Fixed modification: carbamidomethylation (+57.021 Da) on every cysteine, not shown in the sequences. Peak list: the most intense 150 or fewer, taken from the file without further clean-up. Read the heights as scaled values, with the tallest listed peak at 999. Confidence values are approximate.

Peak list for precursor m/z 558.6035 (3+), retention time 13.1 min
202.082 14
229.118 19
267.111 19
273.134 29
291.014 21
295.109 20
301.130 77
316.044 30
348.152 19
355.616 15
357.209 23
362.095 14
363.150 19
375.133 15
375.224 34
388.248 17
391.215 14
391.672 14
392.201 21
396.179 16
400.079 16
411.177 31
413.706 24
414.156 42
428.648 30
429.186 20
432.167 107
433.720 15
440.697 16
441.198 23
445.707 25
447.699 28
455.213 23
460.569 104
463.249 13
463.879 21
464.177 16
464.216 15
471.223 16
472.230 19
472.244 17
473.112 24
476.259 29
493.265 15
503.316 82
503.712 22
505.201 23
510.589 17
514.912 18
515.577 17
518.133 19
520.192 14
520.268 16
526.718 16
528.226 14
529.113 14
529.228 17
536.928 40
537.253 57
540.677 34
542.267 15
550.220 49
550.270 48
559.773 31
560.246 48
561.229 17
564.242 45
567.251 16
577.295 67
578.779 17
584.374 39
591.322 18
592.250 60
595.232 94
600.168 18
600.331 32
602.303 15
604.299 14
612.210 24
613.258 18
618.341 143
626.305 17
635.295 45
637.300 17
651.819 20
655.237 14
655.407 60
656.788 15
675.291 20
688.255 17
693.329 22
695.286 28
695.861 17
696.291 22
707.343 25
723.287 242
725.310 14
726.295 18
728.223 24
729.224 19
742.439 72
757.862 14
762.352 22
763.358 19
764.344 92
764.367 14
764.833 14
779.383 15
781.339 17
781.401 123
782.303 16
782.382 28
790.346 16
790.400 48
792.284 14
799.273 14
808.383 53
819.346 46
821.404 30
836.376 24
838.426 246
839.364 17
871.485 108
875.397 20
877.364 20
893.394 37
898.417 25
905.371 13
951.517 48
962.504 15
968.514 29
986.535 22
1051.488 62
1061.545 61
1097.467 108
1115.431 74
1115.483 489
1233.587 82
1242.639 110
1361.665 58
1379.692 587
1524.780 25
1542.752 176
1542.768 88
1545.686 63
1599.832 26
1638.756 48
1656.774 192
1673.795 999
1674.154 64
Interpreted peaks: 375.224 [y3 +LDK], 503.316 [y4 +K], 618.341 [y5 +D], 781.401 [y6 +Y], 838.426 [y7 +G], 951.517 [y8 +L], 476.259 [y8++], 1242.639 [y10 +YQ], 1379.692 [y11 +H], 460.569 [y11+++], 1542.752 [y12 +Y], 295.109 [b2 +MY], 432.167 [b3 +H], 595.232 [b4 +Y], 723.287 [b5 +Q], 836.376 [b6 +L], 893.394 [b7 +G], 764.344 [b12++], 357.209 [y3-H2O], 600.331 [y5-H2O], 821.404 [y7-NH3], 1061.545 [y9-H2O], 1361.665 [y11-H2O], 414.156 [b3-H2O], 819.346 [b6-NH3], 875.397 [b7-H2O], 267.111 [a2], 1673.795 [precursor], 429.186 [internal-HYQ], 542.267 [internal-HYQL], 592.250 [internal-YHYQ]
Putative peptide: MYHYQLGYDKLDK [firm]
Modified residues: none
Molecular formula: C77H112N18O22S
Calculated mass: 1672.7919 Da
Matched intensity: 49%
Backbone bonds with an ion: 11 of 12
Precursor neutral mass: 1672.789 Da
Looks chimeric with: MNESANPILK (2+, m/z 558.79): 375.133 [b3], 584.374 [y5], 655.407 [y6], 742.439 [y7], 871.485 [y8]

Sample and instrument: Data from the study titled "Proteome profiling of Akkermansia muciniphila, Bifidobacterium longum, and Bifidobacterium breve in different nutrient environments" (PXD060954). Source organism: Akkermansia muciniphila ATCC BAA-835. Sample conditions: strain: ATCC BAA-835; treatment: monoculture; medium: BHI base medium; material: cell pellet; time: 24 h. The protease used was trypsin. Instrument used: timsTOF Pro.